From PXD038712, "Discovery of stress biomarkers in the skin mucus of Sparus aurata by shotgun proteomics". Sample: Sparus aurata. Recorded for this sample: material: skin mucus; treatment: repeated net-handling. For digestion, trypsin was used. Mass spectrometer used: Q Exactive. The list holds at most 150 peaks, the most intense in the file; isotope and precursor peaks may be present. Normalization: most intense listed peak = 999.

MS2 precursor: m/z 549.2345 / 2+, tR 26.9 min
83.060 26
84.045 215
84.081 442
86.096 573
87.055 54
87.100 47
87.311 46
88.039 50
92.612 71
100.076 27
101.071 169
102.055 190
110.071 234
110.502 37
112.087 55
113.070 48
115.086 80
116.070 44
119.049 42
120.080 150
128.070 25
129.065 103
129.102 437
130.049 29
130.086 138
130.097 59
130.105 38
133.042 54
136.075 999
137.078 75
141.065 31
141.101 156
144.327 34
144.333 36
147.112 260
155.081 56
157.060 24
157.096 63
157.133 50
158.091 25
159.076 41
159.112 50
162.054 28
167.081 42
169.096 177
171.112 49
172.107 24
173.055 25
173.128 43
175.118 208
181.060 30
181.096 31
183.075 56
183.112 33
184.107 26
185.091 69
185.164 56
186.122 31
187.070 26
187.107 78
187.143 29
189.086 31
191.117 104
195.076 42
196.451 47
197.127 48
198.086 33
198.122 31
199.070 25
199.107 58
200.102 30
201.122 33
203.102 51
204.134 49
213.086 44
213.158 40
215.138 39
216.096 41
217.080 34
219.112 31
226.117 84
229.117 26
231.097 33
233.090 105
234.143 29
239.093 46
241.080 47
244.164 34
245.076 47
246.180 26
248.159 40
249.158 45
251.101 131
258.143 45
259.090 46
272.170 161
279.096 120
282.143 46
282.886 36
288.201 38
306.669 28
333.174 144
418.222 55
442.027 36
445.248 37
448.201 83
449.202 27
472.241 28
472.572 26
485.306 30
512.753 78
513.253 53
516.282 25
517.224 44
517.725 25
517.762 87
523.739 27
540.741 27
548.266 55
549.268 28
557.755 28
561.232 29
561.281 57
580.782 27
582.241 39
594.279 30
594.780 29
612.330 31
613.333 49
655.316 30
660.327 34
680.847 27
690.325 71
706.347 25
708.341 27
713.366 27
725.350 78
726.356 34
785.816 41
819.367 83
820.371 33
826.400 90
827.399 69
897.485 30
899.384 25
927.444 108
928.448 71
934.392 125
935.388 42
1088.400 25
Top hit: YDEEIDGEK
Confidence in the match: confident
Modified residues: none
Chemical formula: C46H68N10O21
Calculated mass: 1096.4560 Da
Error: -1.5 ppm
Intensity explained: 41%
Bond coverage: 7 of 8
From protein: Spliceosome associated factor 1, recruiter of U4/U6.U5 tri-snRNP (sart1, A0A671YAQ5)
Organism: Sparus aurata
Precursor neutral mass: 1096.454 Da
Matched peaks:
- 84.045: E-H2O immonium
- 84.081: K-NH3 immonium
- 86.096: L/I immonium
- 87.100: L/I immonium 13C
- 88.039: D immonium
- 102.055: E immonium
- 129.102: y1-H2O+
- 130.086: y1-NH3+
- 136.075: Y immonium
- 137.078: Y immonium 13C
- 147.112: y1+
- 251.101: a2+
- 258.143: y2-H2O+
- 279.096: b2+
- 333.174: y3+
- 448.201: y4+
- 449.202: y4+ 13C
- 561.281: y5+
- 690.325: y6+
- 819.367: y7+
- 820.371: y7+ 13C
- 934.392: y8+
- 935.388: y8+ 13C